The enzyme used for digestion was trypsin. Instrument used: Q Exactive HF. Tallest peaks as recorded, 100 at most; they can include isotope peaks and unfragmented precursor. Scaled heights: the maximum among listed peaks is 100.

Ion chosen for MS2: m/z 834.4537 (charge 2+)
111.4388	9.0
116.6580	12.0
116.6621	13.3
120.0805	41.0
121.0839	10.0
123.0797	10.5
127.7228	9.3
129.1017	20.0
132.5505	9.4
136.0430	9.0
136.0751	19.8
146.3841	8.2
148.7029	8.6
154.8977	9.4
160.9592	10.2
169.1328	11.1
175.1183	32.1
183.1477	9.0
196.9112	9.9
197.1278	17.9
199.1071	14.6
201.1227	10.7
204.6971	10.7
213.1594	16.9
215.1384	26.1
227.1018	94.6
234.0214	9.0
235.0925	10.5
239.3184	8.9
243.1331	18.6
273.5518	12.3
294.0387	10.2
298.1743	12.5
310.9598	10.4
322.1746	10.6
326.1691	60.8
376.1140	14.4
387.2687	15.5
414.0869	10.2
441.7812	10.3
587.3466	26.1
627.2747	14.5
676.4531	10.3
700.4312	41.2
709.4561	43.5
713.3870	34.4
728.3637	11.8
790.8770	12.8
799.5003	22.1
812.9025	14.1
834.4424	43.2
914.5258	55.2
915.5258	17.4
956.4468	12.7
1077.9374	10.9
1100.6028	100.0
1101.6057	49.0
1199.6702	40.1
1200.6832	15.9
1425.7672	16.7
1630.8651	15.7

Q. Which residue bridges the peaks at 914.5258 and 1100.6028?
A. For a gap of 186.0770, the match is tryptophan (W), with residue mass 186.0793.

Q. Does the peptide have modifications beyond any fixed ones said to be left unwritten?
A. None to report.

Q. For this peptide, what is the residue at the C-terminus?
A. Arginine [R].

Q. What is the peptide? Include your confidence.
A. ELPEVWDVLAEVIR - 99%

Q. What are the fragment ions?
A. 175.1183 y(1)+, 387.2687 y(3)+, 587.3466 y(5)+, 700.4312 y(6)+, 799.5003 y(7)+, 914.5258 y(8)+, 1100.6028 y(9)+, 1199.6702 y(10)+, 1425.7672 y(12)+, 713.3870 y(12)++, 243.1331 b(2)+, 322.1746 b(3)-H2O+, 215.1384 a(2)+, 326.1691 internal PEV, 627.2747 internal PEVWD, 915.5258 y(8)+ isotope, 1101.6057 y(9)+ isotope, 1200.6832 y(10)+ isotope

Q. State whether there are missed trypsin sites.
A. None.

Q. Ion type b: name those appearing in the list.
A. b2.